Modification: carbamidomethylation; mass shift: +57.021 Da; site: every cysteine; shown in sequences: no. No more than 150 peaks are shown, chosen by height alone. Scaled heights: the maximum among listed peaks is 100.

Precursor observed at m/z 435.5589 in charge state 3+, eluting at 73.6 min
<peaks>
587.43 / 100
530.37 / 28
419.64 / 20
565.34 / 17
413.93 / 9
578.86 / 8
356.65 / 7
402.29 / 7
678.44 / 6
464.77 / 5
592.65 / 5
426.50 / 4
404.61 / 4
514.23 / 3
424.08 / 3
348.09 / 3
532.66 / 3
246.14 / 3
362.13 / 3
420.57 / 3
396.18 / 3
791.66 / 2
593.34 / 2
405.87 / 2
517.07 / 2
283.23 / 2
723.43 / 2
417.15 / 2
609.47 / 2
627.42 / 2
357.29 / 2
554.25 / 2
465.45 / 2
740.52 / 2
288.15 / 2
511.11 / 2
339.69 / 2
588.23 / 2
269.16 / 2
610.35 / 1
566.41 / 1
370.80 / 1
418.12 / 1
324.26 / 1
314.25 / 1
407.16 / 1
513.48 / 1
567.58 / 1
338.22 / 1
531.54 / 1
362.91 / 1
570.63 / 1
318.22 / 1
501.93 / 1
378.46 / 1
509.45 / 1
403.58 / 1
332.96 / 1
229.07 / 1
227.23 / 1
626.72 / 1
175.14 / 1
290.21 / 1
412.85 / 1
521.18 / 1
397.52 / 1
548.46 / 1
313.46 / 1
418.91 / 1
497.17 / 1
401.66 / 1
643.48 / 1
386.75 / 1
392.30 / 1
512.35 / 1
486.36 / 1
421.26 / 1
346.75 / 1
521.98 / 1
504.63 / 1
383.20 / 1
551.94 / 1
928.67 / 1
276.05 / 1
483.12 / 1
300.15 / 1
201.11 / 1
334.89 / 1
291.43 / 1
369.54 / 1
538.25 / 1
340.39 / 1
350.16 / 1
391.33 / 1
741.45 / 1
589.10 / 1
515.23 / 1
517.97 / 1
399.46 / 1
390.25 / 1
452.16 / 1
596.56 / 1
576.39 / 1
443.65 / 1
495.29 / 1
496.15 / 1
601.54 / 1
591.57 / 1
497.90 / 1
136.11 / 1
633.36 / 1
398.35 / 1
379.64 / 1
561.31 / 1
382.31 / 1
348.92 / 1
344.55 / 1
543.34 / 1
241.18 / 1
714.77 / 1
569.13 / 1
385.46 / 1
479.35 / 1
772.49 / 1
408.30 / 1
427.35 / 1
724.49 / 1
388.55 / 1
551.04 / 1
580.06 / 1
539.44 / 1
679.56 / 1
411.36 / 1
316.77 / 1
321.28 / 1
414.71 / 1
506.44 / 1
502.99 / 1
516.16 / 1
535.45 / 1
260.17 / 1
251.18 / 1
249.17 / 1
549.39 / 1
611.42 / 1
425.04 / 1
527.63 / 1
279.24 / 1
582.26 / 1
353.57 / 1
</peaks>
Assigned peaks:
mz,ion
587.43,y(9)^2
530.37,y(8)^2
565.34,y(4)
402.29,y(3)
678.44,y(5)
464.77,y(7)^2
514.23,b(4)
246.14,b(2)
396.18,y(6)^2
791.66,y(6)
283.23,y(4)^2
723.43,b(6)-NH3
566.41,y(4) M+1
515.23,b(4) M+1
724.49,b(6)-NH3 M+1
679.56,y(5) M+1
Best match: MNMHILYNLR
Est. probability: 99%
Competing matches: none found
Calculated monoisotopic mass: 1303.6529 Da
Bond coverage: 7 of 9

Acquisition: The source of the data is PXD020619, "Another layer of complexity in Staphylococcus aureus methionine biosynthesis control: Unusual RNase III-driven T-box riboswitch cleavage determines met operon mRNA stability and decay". Sample species: Staphylococcus aureus subsp. aureus str. Newman. Proteins were proteolysed with trypsin. Peptides were fragmented with CID. Fragments were measured at unit resolution, so match them within 0.5 m/z.